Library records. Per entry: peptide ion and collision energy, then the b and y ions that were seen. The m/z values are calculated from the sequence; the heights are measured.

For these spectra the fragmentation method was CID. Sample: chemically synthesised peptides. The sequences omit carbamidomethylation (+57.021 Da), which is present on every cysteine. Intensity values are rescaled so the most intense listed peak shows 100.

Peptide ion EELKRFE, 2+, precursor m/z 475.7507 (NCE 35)
148.060 | 5.0 y1
259.092 | 30.0 b2
290.166 | 6.2 y4²⁺
295.129 | 15.0 y2
328.690 | 2.5 b5²⁺
346.708 | 100.0 y5²⁺
372.177 | 5.0 b3
402.224 | 65.0 b6²⁺
411.229 | 33.7 y6²⁺
451.230 | 47.5 y3
500.271 | 3.8 b4
579.325 | 31.2 y4
656.373 | 7.5 b5
692.409 | 48.8 y5
803.441 | 3.8 b6

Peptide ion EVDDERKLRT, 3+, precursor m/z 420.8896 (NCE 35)
337.227 | 82.8 y5²⁺
389.251 | 6.9 y3
401.748 | 100.0 y6²⁺
459.172 | 58.6 b4
517.346 | 75.9 y4
571.302 | 6.9 b9²⁺

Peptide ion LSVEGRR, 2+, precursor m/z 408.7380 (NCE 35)
175.119 | 54.0 y1
201.123 | 25.0 b2
259.146 | 9.0 y4²⁺
300.192 | 14.0 b3
308.680 | 55.0 y5²⁺
321.682 | 3.0 b6²⁺
331.220 | 100.0 y2
352.196 | 50.0 y6²⁺
388.242 | 60.0 y3
429.234 | 9.0 b4
486.256 | 2.0 b5
517.284 | 29.0 y4
616.353 | 14.0 y5
642.357 | 45.0 b6
703.385 | 15.0 y6

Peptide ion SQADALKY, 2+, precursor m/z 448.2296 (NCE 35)
182.081 | 28.0 y1
216.098 | 42.0 b2
287.135 | 11.0 b3
310.176 | 23.0 y2
357.693 | 6.0 b7²⁺
402.162 | 5.0 b4
404.714 | 5.0 y7²⁺
423.260 | 7.0 y3
473.199 | 4.0 b5
494.297 | 7.0 y4
586.283 | 33.0 b6
609.324 | 20.0 y5
680.361 | 100.0 y6
714.378 | 34.0 b7

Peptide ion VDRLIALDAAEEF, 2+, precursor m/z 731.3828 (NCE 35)
295.129 | 8.0 y2
371.204 | 4.0 b3
424.171 | 7.0 y3
484.288 | 8.0 b4
495.209 | 8.0 y4
519.801 | 6.0 b10²⁺
566.246 | 17.0 y5
584.322 | 19.0 b11²⁺
597.372 | 64.0 b5
648.843 | 55.0 b12²⁺
668.409 | 26.0 b6
681.273 | 36.0 y6
681.849 | 13.0 y12²⁺
781.493 | 100.0 b7
794.357 | 14.0 y7
865.394 | 32.0 y8
896.520 | 32.0 b8
967.557 | 35.0 b9
978.478 | 4.0 y9
1038.594 | 48.0 b10
1091.562 | 2.0 y10
1167.637 | 55.0 b11
1296.679 | 7.0 b12

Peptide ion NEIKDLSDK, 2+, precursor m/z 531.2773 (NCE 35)
243.140 | 5.3 b4²⁺
244.093 | 65.8 b2
349.172 | 7.9 y3
357.177 | 68.4 b3
400.711 | 7.9 b7²⁺
409.735 | 29.0 y7²⁺
458.225 | 2.6 b8²⁺
462.256 | 63.1 y4
474.256 | 65.8 y8²⁺
485.272 | 5.3 b4
577.283 | 52.6 y5
600.299 | 55.3 b5
705.378 | 79.0 y6
713.383 | 5.3 b6
800.415 | 13.2 b7
818.462 | 100.0 y7
915.442 | 10.5 b8

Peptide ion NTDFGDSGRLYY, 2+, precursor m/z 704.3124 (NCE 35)
216.098 | 6.0 b2
331.125 | 6.0 b3
345.145 | 12.0 y2
458.229 | 2.0 y3
475.702 | 3.0 b9²⁺
478.193 | 6.0 b4
532.244 | 10.0 b10²⁺
535.215 | 3.0 b5
539.254 | 1.0 y9²⁺
596.767 | 11.0 y10²⁺
614.330 | 100.0 y4
647.291 | 3.0 y11²⁺
650.242 | 6.0 b6
671.351 | 8.0 y5
737.274 | 3.0 b7
758.383 | 14.0 y6
873.410 | 8.0 y7
930.432 | 26.0 y8
950.396 | 10.0 b9
1063.480 | 23.0 b10
1077.500 | 14.0 y9
1192.527 | 13.0 y10
1226.544 | 8.0 b11

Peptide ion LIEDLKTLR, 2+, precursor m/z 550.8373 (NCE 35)
175.119 | 13.0 y1
227.175 | 23.0 b2
259.176 | 1.0 y4²⁺
288.203 | 8.0 y2
315.719 | 13.0 y5²⁺
356.218 | 4.0 b3
373.232 | 7.0 y6²⁺
389.251 | 34.0 y3
407.239 | 2.0 b7²⁺
437.753 | 49.0 y7²⁺
471.245 | 24.0 b4
494.295 | 59.0 y8²⁺
517.346 | 38.0 y4
584.329 | 10.0 b5
630.430 | 34.0 y5
712.424 | 3.0 b6
745.457 | 35.0 y6
813.472 | 3.0 b7
874.499 | 100.0 y7
926.556 | 12.0 b8
987.583 | 3.0 y8

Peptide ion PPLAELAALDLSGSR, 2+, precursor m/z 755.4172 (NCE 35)
308.197 | 13.0 b3
319.172 | 4.0 y3
379.234 | 21.0 b4
406.204 | 9.0 y4
409.722 | 2.0 y8²⁺
501.783 | 4.0 y10²⁺
508.277 | 31.0 b5
519.289 | 91.0 y5
601.822 | 3.0 y12²⁺
621.361 | 32.0 b6
634.315 | 43.0 y6
658.364 | 4.0 y13²⁺
692.398 | 28.0 b7
706.891 | 24.0 y14²⁺
747.400 | 54.0 y7
763.435 | 13.0 b8
818.437 | 80.0 y8
876.519 | 18.0 b9
889.474 | 100.0 y9
991.546 | 67.0 b10
1002.558 | 65.0 y10
1104.630 | 4.0 b11
1131.600 | 43.0 y11
1191.662 | 3.0 b12
1202.638 | 32.0 y12
1248.683 | 2.0 b13
1315.722 | 18.0 y13
1335.715 | 1.0 b14
1412.774 | 14.0 y14